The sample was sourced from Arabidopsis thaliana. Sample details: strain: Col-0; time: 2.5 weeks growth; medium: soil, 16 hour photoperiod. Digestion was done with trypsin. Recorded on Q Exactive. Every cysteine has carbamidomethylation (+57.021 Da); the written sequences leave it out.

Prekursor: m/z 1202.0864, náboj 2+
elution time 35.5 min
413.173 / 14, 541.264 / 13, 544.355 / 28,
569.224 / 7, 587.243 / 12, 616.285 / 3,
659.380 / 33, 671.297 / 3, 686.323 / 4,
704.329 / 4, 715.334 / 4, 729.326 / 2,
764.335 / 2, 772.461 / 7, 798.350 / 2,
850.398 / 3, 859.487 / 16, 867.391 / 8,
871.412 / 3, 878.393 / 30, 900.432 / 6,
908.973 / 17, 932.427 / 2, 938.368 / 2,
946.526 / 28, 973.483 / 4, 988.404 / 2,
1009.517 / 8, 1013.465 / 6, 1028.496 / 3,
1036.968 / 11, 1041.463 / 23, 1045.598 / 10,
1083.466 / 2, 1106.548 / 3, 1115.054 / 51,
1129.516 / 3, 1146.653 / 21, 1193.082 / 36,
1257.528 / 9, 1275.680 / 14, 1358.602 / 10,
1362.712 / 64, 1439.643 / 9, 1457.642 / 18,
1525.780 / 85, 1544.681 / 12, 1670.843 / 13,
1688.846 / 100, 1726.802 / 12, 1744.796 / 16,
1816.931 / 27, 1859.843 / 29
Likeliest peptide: SSPDAEKYYSETVSSLN[Deamidated]NVLAK - 0.95
Mods: deamidation on N17 | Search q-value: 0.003 | Neutral mass: 2402.158 Da
Labelled peaks:
  544.36 y5
  659.38 y6
  772.46 y7
  859.49 y8
  946.53 y9
  1045.60 y10
  1146.65 y11
  1275.68 y12
  1362.71 y13
  1525.78 y14
  1688.85 y15
  1816.93 y16
  908.97 y16++
  973.48 y17++
  1115.05 y20++
  715.33 b7
  878.39 b8
  1041.46 b9
  1257.53 b11
  1457.64 b13
  729.33 b13++
  1544.68 b14
  1744.80 b16
  1859.84 b17
  1036.97 b19++
  1670.84 y15-H2O
  1106.55 y20-NH3++
  569.22 b6-H2O
  1439.64 b13-H2O
  764.34 b14-NH3++
  1726.80 b16-H2O
  850.40 a8
  1013.47 a9
  1193.08 precursor-H2O++
  541.26 internal PDAEK
  704.33 internal PDAEKY